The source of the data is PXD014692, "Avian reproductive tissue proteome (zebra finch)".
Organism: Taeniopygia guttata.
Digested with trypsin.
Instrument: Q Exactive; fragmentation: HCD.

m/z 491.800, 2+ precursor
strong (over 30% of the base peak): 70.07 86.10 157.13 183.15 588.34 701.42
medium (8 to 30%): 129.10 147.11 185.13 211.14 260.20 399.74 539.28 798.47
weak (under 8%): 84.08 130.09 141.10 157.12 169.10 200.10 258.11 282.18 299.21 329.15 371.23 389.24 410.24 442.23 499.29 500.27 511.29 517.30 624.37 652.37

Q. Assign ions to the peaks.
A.
  147.11 y1
  260.20 y2
  389.24 y3
  517.30 y4
  588.34 y5
  701.42 y6
  798.47 y7
  399.74 y7++
  185.13 b2
  282.18 b3
  129.10 y1-H2O
  130.09 y1-NH3
  371.23 y3-H2O
  499.29 y4-H2O
  500.27 y4-NH3
  157.13 a2
  141.10 int(AP-CO)
  169.10 int(AP)
  183.15 int(PL-CO)
  200.10 int(AQ)
  211.14 int(PL)
  258.11 int(QE)
  329.15 int(AQE)
  410.24 int(PLAQ)
  442.23 int(LAQE)
  539.28 int(PLAQE)
  652.37 int(PLAQEL)
  70.07 imm. P
  84.08 imm. K-NH3
  86.10 imm. L/I

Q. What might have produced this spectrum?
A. LAPLAQELK, 99%